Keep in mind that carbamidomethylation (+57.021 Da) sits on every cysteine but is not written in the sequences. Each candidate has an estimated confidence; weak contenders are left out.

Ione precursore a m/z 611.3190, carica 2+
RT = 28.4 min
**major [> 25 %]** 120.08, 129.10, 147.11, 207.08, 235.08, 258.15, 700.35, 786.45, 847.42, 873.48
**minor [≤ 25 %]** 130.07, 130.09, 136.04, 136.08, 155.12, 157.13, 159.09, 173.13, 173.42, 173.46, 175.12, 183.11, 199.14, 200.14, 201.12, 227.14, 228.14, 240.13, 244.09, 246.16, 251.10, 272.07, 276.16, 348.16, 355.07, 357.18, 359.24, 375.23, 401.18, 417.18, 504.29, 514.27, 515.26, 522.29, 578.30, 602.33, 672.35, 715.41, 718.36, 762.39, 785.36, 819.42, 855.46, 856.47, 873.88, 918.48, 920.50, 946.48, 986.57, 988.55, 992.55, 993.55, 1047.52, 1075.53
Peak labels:
147.11 → y1
276.16 → y2
375.23 → y3
401.18 → b3
514.27 → b4
700.35 → b5
847.42 → b6
946.48 → b7
1075.53 → b8
129.10 → y1-H2O
130.09 → y1-NH3
258.15 → y2-H2O
504.29 → y4-H2O
1047.52 → y8-H2O
672.35 → a5
819.42 → a6
918.48 → a7
120.08 → imm. F
159.09 → imm. W
Best match: RDEIWFVEK, confident, 99%
Chemical formula: C57H84N14O16
Theoretical neutral mass: 1220.6190 Da
Precursor mass error: +3.7 ppm
Matched intensity: 36%
Bond coverage: 6 of 8
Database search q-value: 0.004
Species: Fusobacterium nucleatum
Measured neutral mass: 1220.623 Da
Order not shown by the fragments: R1-E3

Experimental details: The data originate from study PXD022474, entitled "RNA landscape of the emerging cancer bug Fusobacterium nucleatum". Sample source (organism): Fusobacterium nucleatum subsp. nucleatum ATCC 23726. Recorded for this sample: strain: ATCC 23726. Proteolytic enzyme: trypsin. The measurements used Orbitrap Fusion as the mass spectrometer and HCD for fragmentation.